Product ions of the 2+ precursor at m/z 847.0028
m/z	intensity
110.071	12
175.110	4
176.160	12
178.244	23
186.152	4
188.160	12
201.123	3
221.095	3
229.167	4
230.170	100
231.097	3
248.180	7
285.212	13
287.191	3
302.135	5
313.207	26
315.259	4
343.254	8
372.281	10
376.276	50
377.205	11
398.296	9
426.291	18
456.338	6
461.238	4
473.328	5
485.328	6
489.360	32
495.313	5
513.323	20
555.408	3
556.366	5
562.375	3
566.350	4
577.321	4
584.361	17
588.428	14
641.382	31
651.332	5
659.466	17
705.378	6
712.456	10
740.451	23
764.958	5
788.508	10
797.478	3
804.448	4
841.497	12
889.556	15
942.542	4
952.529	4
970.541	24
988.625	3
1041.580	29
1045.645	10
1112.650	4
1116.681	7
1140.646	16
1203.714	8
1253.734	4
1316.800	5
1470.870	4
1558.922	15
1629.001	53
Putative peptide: [TMT6plex]-M[Oxidation]LSAGVTEAVLK[TMT6plex]
Assignment confidence: 0.99
Error: +0.8 ppm; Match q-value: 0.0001; From protein: Rap1 GTPase-GDP dissociation stimulator 1 (RAP1GDS1, P52306); Location: 398-409; Organism: Homo sapiens; Measured neutral mass: 1691.991 Da; Order not fixed by the main ion series: none
Peak labels: y1 at 376.276; y2 at 489.360; y3 at 588.428; y4 at 659.466; y5 at 788.508; y6 at 889.556; y7 at 988.625; y8 at 1045.645; y9 at 1116.681; y10 at 1203.714; y11 at 1316.800; b1 at 377.205; b3 at 577.321; b5 at 705.378; b6 at 804.448; b2-CH4SO at 426.291; b3-CH4SO at 513.323; b4-CH4SO at 584.361; b5-CH4SO at 641.382; b6-CH4SO at 740.451; b7-CH4SO at 841.497; b8-CH4SO at 970.541; b9-CH4SO at 1041.580; b10-CH4SO at 1140.646; b11-CH4SO at 1253.734; TEA internal at 302.135; cleaved tag at 230.170

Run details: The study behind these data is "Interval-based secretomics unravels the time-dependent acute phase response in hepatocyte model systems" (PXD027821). In terms of species, the sample is from Homo sapiens. The sample: material: secretome (cell culture supernatant). The proteins were cleaved with trypsin. Run on Q Exactive.